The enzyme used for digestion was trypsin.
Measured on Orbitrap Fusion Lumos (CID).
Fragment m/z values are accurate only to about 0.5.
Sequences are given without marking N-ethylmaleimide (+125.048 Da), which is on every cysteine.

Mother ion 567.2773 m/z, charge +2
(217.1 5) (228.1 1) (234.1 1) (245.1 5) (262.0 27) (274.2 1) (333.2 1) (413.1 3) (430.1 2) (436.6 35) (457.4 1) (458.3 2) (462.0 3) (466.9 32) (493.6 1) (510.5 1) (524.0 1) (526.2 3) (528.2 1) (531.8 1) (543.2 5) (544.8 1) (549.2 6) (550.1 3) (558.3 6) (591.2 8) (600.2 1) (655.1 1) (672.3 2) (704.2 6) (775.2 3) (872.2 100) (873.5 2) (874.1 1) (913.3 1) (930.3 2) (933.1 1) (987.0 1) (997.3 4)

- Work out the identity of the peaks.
  y4 462.0
y5 591.2
y6 704.2
y7 775.2
y8 872.2
y8^2 436.6
b2 262.0
b4 430.1
b5 543.2
b6 672.3
b8 930.3
b2-17 245.1
b4-17 413.1
b5-17 526.2
parent-18^2 558.3

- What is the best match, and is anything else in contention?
  FNPALEEEGK, high, 99%

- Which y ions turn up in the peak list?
  y4, y5, y6, y7 and y8.